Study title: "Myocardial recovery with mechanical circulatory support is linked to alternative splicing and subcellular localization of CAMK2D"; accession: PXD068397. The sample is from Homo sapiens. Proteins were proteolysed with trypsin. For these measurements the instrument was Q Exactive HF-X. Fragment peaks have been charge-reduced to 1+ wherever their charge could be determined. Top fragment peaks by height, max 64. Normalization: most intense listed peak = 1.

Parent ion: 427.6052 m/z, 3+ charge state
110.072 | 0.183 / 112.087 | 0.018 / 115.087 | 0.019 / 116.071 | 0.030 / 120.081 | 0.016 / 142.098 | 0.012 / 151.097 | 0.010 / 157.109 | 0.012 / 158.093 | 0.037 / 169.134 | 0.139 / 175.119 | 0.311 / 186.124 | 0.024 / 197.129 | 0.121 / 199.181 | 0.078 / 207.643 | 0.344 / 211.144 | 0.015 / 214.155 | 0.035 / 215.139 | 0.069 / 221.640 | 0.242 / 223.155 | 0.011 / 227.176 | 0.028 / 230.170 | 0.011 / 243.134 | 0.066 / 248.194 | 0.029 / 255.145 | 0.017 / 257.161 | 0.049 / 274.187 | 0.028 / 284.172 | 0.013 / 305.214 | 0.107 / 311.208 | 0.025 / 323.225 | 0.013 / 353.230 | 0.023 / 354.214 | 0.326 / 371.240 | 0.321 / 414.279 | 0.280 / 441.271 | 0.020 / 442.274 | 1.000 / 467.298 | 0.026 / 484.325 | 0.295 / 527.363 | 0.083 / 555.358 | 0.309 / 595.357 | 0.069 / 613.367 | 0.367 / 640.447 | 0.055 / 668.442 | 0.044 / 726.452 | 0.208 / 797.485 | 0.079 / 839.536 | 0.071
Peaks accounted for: y1 +R 175.119 | y2 +V 274.187 | y3 +P 371.240 | y3++ 186.124 | y4 +I 484.325 | y5 +E 613.367 | y6 +I 726.452 | y7 +L 839.536 | b1 +(+304.21)-H 442.274 | b1++ 221.640 | b2 +L 555.358 | b3 +I 668.442 | b4 +E 797.485 | y1-H2O 157.109 | y1-NH3 158.093 | y2-NH3 257.161 | y3-H2O 353.230 | y3-NH3 354.214 | y4-NH3 467.298 | y5-H2O 595.357 | a1 414.279 | a2 527.363 | a3 640.447 | int PV-CO 169.134 | int PV 197.129 | int LI-CO 199.181 | int IP 211.144 | int IE-CO 215.139 | int LI 227.176 | int IE 243.134 | imm(H) 110.072 | imm(R-NH3) 112.087 | intact tag 305.214
Suggested sequence: (+304.21)-HLIEIPVR
ID confidence: 99%
Alternative assignments: -
Modifications: a TMTpro tag on the N-terminus
Formula: C53[13C]7H102N14[15N]2O14
Cleavages seen: 7 of 7
Precursor neutral mass: 1279.794 Da